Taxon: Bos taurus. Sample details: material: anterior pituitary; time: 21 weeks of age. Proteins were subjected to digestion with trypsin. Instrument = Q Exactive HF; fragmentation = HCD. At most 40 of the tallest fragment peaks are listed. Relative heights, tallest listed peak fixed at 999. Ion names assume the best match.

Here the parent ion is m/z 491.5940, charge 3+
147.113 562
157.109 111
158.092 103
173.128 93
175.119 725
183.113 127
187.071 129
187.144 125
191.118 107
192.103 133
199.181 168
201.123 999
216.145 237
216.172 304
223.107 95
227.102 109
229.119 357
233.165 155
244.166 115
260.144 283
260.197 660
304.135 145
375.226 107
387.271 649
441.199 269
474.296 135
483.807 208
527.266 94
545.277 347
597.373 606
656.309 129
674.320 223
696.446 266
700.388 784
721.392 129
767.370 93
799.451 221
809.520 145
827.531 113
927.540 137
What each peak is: 147.113 y1, 260.197 y2, 375.226 y3, 474.296 y4, 700.388 y6, 799.451 y7, 927.540 y8, 229.119 b2, 674.320 b6, 656.309 b6-H2O, 201.123 a2, 187.071 internal EG, 227.102 internal PE, 260.144 internal MK, 441.199 internal PEVD
Match: VEGEMKVPEVDIK
Confidence: very high
PTMs: none
Formula: C64H109N15O22S
Calculated monoisotopic mass: 1471.7592 Da
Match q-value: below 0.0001
Protein match: AHNAK nucleoprotein (AHNAK, A0A3Q1NE82)
Protein positions: 2912-2924
Organism: Bos taurus
Measured neutral mass: 1471.760 Da
Probably co-isolated: RLIVDVIR [z=2] - 175.119 y1, 387.271 y3, 597.373 b5, 809.520 b7, 827.531 y7